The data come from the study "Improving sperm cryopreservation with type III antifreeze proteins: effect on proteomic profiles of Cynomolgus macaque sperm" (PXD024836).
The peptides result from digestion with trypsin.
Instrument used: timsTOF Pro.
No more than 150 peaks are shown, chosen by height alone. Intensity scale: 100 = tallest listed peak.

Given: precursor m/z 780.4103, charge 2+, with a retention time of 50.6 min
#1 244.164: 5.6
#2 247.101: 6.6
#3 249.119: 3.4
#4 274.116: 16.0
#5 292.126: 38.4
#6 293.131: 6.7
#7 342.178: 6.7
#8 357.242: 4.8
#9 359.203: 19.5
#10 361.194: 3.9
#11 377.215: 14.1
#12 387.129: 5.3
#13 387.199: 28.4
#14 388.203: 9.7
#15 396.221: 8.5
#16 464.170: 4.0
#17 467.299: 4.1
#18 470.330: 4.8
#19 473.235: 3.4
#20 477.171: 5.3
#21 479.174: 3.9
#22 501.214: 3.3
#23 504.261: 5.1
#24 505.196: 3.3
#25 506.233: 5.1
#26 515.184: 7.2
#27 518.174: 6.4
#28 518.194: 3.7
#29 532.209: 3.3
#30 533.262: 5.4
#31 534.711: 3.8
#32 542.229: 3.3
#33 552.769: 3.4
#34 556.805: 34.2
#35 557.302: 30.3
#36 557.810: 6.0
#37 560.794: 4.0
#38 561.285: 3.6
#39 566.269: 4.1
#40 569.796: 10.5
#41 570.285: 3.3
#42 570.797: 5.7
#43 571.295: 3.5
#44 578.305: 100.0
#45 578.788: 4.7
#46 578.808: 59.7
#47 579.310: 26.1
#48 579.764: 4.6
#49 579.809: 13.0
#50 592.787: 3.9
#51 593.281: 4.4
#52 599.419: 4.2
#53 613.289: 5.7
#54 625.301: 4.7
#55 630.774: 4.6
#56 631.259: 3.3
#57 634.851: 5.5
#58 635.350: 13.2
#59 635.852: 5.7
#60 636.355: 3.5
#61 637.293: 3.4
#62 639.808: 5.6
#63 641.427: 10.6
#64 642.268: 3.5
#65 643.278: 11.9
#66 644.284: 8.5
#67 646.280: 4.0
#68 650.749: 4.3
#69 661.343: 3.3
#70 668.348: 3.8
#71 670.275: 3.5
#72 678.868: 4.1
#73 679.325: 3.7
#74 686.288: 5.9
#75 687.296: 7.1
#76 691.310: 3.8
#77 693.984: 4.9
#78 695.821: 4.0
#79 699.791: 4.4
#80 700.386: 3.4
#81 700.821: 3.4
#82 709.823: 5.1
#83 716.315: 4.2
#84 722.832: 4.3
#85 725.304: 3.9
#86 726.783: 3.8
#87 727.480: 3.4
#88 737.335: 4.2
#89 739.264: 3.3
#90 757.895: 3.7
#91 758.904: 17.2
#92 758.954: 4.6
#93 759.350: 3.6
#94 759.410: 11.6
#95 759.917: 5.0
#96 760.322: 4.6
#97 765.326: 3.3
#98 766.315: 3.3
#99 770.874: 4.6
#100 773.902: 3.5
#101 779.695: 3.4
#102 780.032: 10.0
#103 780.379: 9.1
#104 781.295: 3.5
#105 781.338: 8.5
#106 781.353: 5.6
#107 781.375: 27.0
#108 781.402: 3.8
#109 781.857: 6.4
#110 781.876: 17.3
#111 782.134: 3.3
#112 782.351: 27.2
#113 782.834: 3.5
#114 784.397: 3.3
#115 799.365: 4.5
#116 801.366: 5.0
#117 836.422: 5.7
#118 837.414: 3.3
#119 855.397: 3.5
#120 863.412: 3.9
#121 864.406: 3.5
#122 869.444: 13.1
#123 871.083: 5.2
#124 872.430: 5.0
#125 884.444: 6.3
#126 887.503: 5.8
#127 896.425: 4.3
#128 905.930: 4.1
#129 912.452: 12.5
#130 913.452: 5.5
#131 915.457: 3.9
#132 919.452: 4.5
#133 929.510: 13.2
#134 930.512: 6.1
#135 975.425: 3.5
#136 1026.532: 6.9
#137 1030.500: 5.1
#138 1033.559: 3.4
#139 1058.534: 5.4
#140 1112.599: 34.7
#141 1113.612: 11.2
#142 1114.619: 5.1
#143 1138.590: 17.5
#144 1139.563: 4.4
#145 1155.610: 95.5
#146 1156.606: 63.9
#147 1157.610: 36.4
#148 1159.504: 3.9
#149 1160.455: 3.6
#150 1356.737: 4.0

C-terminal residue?
It is lysine (K).

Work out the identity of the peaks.
244.16 [y2] | 274.12 [b3-H2O] | 292.13 [b3] | 293.13 [b3 13C] | 357.24 [y3] | 387.13 [int. PEC[+57.0215]] | 387.20 [b4-H2O] | 388.20 [b4-H2O 13C] | 470.33 [y4] | 515.18 [int. PEC[+57.0215]Q] | 569.80 [y9-NH3++] | 578.31 [y9++] | 578.81 [y9++ 13C] | 579.31 [y9++ 13C2] | 579.81 [y9++ 13C3] | 593.28 [b10-H2O++] | 613.29 [b6-H2O] | 634.85 [y10++] | 641.43 [y5] | 686.29 [int. PEC[+57.0215]QK[+43.0058]] | 799.37 [int. PEC[+57.0215]QK[+43.0058]L] | 929.51 [y7] | 930.51 [y7 13C] | 1138.59 [y9-NH3] | 1155.61 [y9] | 1156.61 [y9 13C] | 1157.61 [y9 13C2]

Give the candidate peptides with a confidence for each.
GFSIPEC[+57.0215]QK[+43.0058]LLPK
Estimated probability: 0.90

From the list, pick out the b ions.
b3.

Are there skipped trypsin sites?
No missed cleavages.